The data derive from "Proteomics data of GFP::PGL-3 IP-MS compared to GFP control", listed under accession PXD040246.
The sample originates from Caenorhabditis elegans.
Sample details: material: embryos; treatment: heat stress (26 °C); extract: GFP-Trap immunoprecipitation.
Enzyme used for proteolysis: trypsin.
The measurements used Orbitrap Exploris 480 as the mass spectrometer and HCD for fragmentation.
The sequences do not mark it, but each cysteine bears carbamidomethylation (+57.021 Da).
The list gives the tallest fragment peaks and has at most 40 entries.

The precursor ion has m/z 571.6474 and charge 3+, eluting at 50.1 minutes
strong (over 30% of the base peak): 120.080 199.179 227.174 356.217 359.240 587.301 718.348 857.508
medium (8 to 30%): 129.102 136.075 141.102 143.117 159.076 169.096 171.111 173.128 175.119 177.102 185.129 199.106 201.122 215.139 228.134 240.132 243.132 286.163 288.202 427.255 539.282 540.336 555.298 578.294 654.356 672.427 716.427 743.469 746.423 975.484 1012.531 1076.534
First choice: LLELAPTGSIM(ox)PDALR
Match probability: 99%
Formula: C75H129N19O24S
Monoisotopic mass: 1711.9179 Da
Explained intensity: 72%
Cleavages seen: 10 of 15
Protein: GYF domain-containing protein gyf-1 (gyf-1, Q09237)
Position in protein: 84-99
Order taken from the database: L4-A5, G8-I10, P12-D13
Ion assignments: 141.10 = internal-AP-CO, 159.08 = internal-TG, 169.10 = internal-AP, 171.11 = internal-PT-CO, 173.13 = internal-SI-CO, 175.12 = y1, 185.13 = internal-LA, 199.11 = internal-PT, 199.18 = a2, 201.12 = internal-SI, 215.14 = internal-LE-CO, 227.17 = b2, 243.13 = internal-LE, 286.16 = y5²⁺, 288.20 = y2, 356.22 = b3, 359.24 = y3, 427.26 = internal-LELA, 540.34 = b5, 555.30 = y11-CH4SO²⁺, 578.29 = y11-H2O²⁺, 587.30 = y11²⁺, 654.36 = y6-CH4SO, 718.35 = y6, 975.48 = y9, 1012.53 = y10-CH4SO, 1076.53 = y10